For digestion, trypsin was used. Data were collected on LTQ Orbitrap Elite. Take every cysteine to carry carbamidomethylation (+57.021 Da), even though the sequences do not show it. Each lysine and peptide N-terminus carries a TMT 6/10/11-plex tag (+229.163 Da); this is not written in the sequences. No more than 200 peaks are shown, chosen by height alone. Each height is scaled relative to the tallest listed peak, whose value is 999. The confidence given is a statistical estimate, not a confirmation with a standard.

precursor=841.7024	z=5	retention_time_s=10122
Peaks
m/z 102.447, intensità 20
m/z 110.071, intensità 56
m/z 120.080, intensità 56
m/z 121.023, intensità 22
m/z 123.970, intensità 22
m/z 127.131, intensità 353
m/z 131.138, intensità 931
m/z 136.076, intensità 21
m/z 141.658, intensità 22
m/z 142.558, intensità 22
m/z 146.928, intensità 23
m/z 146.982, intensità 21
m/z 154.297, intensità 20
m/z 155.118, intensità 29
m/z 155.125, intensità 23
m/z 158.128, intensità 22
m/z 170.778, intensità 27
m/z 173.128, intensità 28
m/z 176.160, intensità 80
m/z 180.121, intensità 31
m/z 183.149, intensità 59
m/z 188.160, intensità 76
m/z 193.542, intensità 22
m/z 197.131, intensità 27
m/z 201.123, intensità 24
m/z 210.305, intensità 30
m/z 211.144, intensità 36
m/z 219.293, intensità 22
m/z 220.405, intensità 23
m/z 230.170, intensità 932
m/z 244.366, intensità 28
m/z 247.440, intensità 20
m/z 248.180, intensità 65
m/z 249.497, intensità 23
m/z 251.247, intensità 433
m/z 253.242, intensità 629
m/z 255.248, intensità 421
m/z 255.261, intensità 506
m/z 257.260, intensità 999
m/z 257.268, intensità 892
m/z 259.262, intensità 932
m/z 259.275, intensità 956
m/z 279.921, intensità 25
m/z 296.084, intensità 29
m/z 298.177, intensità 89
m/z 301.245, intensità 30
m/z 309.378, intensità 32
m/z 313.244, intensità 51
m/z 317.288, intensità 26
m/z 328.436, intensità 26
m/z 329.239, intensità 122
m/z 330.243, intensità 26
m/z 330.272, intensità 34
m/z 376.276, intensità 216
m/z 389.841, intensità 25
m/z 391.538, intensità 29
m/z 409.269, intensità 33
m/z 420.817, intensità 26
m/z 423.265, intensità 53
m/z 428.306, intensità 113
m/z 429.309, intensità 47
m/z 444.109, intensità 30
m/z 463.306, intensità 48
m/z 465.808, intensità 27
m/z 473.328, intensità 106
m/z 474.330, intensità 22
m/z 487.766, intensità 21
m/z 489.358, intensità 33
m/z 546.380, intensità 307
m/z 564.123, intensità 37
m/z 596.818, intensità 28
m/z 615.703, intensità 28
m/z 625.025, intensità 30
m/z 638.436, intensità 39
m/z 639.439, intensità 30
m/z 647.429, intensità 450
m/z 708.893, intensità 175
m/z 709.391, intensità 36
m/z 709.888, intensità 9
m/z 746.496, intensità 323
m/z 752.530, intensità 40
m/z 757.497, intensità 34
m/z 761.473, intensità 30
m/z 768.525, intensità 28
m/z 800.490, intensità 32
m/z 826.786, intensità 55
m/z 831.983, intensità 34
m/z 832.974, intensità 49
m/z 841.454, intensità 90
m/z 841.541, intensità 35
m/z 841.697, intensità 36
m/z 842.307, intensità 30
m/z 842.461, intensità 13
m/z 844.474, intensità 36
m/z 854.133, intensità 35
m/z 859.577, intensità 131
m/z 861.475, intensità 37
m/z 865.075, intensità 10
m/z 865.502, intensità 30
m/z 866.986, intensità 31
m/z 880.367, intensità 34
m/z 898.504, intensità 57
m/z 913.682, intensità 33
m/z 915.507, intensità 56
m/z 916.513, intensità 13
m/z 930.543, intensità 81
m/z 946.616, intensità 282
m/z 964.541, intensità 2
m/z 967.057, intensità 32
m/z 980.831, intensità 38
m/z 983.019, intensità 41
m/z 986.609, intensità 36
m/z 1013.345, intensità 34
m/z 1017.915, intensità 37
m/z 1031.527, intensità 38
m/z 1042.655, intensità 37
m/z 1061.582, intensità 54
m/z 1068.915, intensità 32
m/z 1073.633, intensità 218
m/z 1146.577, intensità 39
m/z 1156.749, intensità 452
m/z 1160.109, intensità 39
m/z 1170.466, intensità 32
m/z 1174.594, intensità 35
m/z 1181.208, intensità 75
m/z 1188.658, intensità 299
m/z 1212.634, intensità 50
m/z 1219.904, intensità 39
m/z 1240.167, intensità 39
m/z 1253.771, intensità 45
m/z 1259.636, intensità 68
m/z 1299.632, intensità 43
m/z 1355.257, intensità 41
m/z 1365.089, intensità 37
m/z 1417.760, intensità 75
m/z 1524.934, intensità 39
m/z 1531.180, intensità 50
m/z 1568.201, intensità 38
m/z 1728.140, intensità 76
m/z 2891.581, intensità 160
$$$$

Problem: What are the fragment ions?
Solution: 376.276 y1; 489.358 y2; 546.380 y3; 647.429 y4; 746.496 y5; 859.577 y6; 946.616 y7; 1156.749 y9; 757.497 y10 2+; 1728.140 y12; 1042.655 y15 2+; 423.265 b4 2+; 1073.633 b6; 1188.658 b7; 708.893 b9 2+; 841.697 precursor 5+; 298.177 int(PIS); 120.080 imm(F); 230.170 whole tag; 127.131 reporter; 131.138 reporter; 709.391 b9 2+ isotope; 709.888 b9 2+ 2nd isotope

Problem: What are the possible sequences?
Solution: GSNKIDDIDAKFEIQDTLKPISIVTGLK - 99%

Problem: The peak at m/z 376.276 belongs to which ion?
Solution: The signal at m/z 376.276 corresponds to y1, namely the last residue (K), charge 1+.

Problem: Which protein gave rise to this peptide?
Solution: Uncharacterized protein (MGAL_10B007857, A0A8B6DKJ4), residues 266 to 293.

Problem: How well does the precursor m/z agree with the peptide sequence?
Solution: Calculation gives m/z 841.7022, hence an error of +0.3 ppm.

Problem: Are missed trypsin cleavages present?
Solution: Yes, 2: after K4 and K11.